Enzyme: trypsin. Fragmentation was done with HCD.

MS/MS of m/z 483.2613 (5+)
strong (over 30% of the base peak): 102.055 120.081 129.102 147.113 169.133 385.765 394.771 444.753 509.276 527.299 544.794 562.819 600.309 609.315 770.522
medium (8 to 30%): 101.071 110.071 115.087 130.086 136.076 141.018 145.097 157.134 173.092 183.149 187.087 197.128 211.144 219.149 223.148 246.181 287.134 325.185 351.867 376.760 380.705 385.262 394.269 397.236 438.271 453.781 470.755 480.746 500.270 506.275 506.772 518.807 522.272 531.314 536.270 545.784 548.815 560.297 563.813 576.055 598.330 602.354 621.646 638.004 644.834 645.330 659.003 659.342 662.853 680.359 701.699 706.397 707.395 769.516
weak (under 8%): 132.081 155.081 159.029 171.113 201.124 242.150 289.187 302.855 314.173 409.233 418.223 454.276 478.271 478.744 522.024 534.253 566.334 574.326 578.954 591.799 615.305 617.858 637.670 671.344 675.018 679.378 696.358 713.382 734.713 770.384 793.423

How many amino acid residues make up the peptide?
Peptide length = 22 residues.

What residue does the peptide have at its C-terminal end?
Lysine, symbol K.

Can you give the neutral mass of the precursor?
First m/z − 1.00728, then × 5: 2411.270 Da.

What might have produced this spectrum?
LPVQLQRAM(ox)AAEAEASREARAK (near certain, 99%)

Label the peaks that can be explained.
Imm-Q = 101.071 | Imm-E = 102.055 | y1-H2O = 129.102 | y1-NH3 = 130.086 | y1 = 147.113 | a2 = 183.149 | y2-NH3 = 201.124 | b2 = 211.144 | y4++ = 223.148 | int PVQ = 325.185 | y7++ = 409.233 | b4 = 438.271 | y8++ = 444.753 | b8++ = 453.781 | y9-H2O++ = 500.270 | y9++ = 509.276 | b9++ = 527.299 | y10-NH3++ = 536.270 | y10++ = 544.794 | b10++ = 562.819 | y5 = 574.326 | b11++ = 598.330 | y11-H2O++ = 600.309 | y11++ = 609.315 | y12++ = 644.834 | y12++ iso1 = 645.330 | y18+++ = 659.003 | y18+++ iso1 = 659.342 | b12++ = 662.853 | y13-H2O++ = 671.344 | y13++ = 680.359 | y19+++ = 701.699 | y20+++ = 734.713

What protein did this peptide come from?
Stomatin (STOM, P27105), residues 199 to 220.